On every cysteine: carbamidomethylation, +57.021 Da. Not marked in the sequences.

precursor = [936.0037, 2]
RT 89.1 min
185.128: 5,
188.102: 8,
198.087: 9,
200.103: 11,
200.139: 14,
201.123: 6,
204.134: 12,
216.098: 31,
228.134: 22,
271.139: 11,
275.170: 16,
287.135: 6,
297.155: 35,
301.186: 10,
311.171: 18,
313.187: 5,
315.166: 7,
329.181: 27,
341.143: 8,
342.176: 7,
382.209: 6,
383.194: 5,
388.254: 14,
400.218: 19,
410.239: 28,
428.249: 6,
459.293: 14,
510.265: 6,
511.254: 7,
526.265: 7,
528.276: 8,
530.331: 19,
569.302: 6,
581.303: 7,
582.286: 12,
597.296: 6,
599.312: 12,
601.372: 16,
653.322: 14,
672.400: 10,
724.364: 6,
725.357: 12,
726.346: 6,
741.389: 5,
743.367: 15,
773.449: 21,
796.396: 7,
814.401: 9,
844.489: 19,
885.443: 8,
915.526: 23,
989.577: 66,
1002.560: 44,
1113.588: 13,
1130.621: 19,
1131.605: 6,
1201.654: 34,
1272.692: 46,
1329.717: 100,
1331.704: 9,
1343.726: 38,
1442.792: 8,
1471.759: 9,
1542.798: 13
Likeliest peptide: NTLAQAAAQSAATAAAALAGK [99%]
Modified residues: none | Share of listed intensity explained: 60% | Taxon: Apis mellifera | Precursor neutral mass: 1869.993 Da | Stretches of unproven order: N1-T2, G20-K21
Peak annotations: 204.134 (y(2)), 275.170 (y(3)), 388.254 (y(4)), 459.293 (y(5)), 530.331 (y(6)), 601.372 (y(7)), 672.400 (y(8)), 773.449 (y(9)), 844.489 (y(10)), 915.526 (y(11)), 1002.560 (y(12)), 1130.621 (y(13)), 1201.654 (y(14)), 1272.692 (y(15)), 1343.726 (y(16)), 216.098 (b(2)), 329.181 (b(3)), 400.218 (b(4)), 528.276 (b(5)), 599.312 (b(6)), 741.389 (b(8)), 1113.588 (y(13)-NH3), 198.087 (b(2)-H2O), 311.171 (b(3)-H2O), 382.209 (b(4)-H2O), 383.194 (b(4)-NH3), 510.265 (b(5)-H2O), 511.254 (b(5)-NH3), 581.303 (b(6)-H2O), 582.286 (b(6)-NH3), 653.322 (b(7)-NH3), 724.364 (b(8)-NH3), 188.102 (a(2)), 301.186 (a(3)), 185.128 (LA internal), 200.103 (AQ internal), 271.139 (AQA internal), 287.135 (AQS internal), 313.187 (LAQ internal), 342.176 (AQAA internal)
Another precursor seems to contribute: NISIIPQDPVLFSGTLR, charge 2, m/z 935.53; its peaks: 228.134 (b(2)), 315.166 (b(3)), 428.249 (b(4)), 989.577 (y(9)), 1329.717 (y(12)), 1442.792 (y(13))

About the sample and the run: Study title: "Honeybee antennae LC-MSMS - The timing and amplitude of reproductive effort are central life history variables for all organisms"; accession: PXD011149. Species: Apis mellifera. The study asks why honey bees selected for royal jelly production raise far more queens, focusing on sensory differences in nurse bees. Antennal proteomes of nurse bees from unselected Italian bees and royal jelly bees (3 colonies each) were compared by label-free quantification. The sample was digested using trypsin. The mass spectrometer was Q Exactive.